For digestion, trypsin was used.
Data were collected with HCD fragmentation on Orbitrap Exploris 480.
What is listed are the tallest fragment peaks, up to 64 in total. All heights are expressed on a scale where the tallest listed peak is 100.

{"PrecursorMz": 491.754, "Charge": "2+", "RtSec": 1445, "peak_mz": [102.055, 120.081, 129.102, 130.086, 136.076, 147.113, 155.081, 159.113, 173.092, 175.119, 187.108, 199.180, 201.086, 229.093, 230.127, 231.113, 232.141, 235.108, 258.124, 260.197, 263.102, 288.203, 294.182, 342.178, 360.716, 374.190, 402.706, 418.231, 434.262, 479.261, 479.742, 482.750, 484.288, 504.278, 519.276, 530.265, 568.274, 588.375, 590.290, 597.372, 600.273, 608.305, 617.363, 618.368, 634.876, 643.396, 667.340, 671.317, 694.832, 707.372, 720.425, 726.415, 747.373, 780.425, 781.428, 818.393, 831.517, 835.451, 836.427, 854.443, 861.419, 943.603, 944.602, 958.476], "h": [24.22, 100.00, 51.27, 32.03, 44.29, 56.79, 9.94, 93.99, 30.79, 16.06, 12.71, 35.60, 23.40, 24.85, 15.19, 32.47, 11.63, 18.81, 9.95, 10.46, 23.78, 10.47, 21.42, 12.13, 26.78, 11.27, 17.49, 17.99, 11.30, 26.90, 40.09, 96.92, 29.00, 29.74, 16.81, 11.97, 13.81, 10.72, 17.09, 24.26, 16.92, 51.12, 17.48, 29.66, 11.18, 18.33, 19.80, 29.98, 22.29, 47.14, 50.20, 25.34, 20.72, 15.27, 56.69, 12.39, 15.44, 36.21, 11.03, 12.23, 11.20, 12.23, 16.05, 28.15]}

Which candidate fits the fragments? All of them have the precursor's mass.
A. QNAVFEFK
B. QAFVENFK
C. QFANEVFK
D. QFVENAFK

Option D. Compare the matched b and y ions: 3 for A, 3 for B, 4 for C and 6 for D.

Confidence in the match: firm
Ions assigned: 102.055 Imm-E, 120.081 Imm-F, 129.102 y1-H2O, 130.086 y1-NH3, 147.113 y1, 258.124 b2-H2O, 294.182 y2, 479.261 y4, 482.750 precursor-H2O(2+), 590.290 y5-H2O, 600.273 b5-H2O, 608.305 y5, 671.317 b6-H2O, 707.372 y6, 836.427 y7-H2O, 854.443 y7